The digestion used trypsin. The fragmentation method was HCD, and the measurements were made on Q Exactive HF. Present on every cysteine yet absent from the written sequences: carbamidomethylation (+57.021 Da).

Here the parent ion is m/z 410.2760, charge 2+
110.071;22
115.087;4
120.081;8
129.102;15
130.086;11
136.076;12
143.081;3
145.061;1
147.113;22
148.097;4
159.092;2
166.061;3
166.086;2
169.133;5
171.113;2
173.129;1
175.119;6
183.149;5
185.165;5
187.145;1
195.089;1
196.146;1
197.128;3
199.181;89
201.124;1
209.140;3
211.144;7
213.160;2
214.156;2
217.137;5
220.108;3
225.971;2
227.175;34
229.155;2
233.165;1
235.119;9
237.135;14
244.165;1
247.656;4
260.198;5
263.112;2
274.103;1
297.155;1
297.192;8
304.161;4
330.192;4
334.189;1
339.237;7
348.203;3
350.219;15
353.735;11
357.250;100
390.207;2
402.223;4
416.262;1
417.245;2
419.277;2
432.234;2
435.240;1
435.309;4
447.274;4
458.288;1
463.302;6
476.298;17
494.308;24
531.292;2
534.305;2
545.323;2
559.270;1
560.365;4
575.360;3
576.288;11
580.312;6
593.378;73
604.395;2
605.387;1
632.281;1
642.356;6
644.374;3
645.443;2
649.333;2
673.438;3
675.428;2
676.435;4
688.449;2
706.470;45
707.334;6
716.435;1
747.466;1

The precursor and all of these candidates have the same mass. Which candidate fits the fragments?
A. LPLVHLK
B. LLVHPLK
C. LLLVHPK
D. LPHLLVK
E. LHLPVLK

Choice B, LLVHPLK. Matched b and y ions per candidate: 7 for A, 11 for B, 8 for C, 6 for D and 6 for E.

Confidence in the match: very high, 99%
Identified fragments: H immonium (110.071), y1-H2O (129.102), y1-NH3 (130.086), y1 (147.113), internal PL-CO (183.149), internal LV-CO (185.165), a2 (199.181), internal VH-CO (209.140), internal PL (211.144), internal LV (213.160), b2 (227.175), internal HP (235.119), internal VH (237.135), y4 2+ (247.656), y2 (260.198), y5 2+ (297.192), internal VHP (334.189), y3-H2O (339.237), internal HPL (348.203), internal LVH (350.219), y6 2+ (353.735), y3 (357.250), a4 (435.309), internal LVHP (447.274), b4 (463.302), y4-H2O (476.298), y4 (494.308), y5 (593.378), a6 (645.443), b6 (673.438)